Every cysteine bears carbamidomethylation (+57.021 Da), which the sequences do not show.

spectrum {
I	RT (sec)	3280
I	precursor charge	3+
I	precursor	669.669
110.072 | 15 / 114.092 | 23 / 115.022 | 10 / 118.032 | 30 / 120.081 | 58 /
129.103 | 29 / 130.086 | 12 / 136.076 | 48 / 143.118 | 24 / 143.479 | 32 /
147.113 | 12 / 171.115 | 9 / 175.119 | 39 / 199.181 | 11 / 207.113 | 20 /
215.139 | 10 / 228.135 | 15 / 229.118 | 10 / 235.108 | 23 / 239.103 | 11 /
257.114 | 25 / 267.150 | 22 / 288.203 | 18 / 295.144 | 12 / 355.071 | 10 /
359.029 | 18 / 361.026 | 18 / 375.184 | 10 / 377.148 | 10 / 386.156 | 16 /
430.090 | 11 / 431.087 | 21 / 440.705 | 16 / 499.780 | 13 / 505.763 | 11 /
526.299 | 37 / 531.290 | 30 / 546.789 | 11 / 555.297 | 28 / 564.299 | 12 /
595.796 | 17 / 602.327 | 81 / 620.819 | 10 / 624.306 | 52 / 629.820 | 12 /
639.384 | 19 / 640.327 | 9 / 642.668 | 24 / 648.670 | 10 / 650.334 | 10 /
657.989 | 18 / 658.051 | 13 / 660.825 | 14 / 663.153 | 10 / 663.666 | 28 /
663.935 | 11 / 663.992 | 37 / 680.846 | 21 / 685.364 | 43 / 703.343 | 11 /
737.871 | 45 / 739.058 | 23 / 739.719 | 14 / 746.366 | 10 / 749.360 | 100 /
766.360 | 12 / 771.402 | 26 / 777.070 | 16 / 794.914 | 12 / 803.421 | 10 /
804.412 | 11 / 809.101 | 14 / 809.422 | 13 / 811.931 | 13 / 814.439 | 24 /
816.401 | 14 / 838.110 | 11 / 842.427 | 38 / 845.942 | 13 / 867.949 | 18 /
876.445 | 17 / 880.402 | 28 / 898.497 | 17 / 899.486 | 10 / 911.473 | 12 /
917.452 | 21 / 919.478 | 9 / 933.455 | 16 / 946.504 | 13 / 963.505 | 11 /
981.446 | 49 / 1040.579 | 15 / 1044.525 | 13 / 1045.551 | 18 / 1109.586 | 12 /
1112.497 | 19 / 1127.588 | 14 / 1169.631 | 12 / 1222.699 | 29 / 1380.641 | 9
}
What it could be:
- [Acetyl]-VDELKGTLQTMM[Oxidation]AENIR (likely, 70%)
Assigned peaks: 175.119 y1 +R; 288.203 y2 +I; 531.290 y4 +EN; 602.327 y5 +A; 749.360 y6 +M[Oxidation]; 375.184 y6^2; 880.402 y7 +M; 440.705 y7^2; 981.446 y8 +T; 1380.641 y12; 933.455 y16^2; 257.114 b2 +[Acetyl]-VD; 386.156 b3 +E; 898.497 b8; 1127.588 b10 +QT; 564.299 b10^2; 629.820 b11^2 +M; 703.343 b12^2 +M[Oxidation]; 685.364 y6-CH4SO; 816.401 y7-CH4SO; 917.452 y8-CH4SO; 746.366 y13-NH3^2; 239.103 b2-H2O; 1109.586 b10-H2O; 555.297 b10-H2O^2; 620.819 b11-H2O^2; 114.092 a1; 229.118 a2; 663.666 p-H2O^3; 663.992 p-NH3^3

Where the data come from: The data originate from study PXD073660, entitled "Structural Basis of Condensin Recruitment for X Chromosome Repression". The biological material was derived from Caenorhabditis elegans. The digesting enzyme was trypsin. The experiment used Orbitrap Ascend as its mass spectrometer.